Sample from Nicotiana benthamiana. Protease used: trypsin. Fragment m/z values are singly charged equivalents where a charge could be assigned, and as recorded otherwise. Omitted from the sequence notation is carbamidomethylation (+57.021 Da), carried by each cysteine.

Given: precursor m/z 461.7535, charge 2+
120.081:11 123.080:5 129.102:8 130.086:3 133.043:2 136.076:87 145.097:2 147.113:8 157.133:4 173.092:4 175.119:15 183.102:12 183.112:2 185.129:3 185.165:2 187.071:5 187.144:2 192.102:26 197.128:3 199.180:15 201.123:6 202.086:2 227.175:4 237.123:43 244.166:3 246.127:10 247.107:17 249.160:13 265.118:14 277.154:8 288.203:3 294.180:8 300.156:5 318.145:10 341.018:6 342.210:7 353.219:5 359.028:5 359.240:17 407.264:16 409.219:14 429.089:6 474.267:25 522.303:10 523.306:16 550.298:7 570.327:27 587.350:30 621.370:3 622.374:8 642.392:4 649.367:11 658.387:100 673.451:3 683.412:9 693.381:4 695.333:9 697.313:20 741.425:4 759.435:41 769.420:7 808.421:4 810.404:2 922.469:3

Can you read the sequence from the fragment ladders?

Precursor at m/z 461.7535 and 2+, hence neutral mass 921.492 Da.

y series, reading in from the C-terminus, initial value water plus a proton (19.018):
y1 175.119: +156.101 = R
y2 288.203: +113.084 = L/I
y3 359.240: +71.037 = A
y4 474.267: +115.027 = D
y5 587.350: +113.083 = L/I
y6 658.387: +71.037 = A
y7 759.435: +101.048 = T
Subtract the last y ion from the whole peptide (MH+): 163.06 = Y

Match = YTALDALR, mass (calc.) = 921.492 Da. The steps do not tell L from I, so the letters chosen there are not shown by the ladders.

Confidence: 0.99
Peaks accounted for: Imm-Y at 136.08 | internal TA-28 at 145.10 | internal AL-28 at 157.13 | internal TA at 173.09 | y1 at 175.12 | internal AL at 185.13 | internal DA at 187.07 | a2 at 237.12 | b2-18 at 247.11 | b2 at 265.12 | y2 at 288.20 | y5^2+ at 294.18 | internal ALD at 300.16 | b3-18 at 318.15 | y3-17 at 342.21 | y3 at 359.24 | y4 at 474.27 | y5-17 at 570.33 | y5 at 587.35 | y6 at 658.39 | y7-18 at 741.43 | y7 at 759.44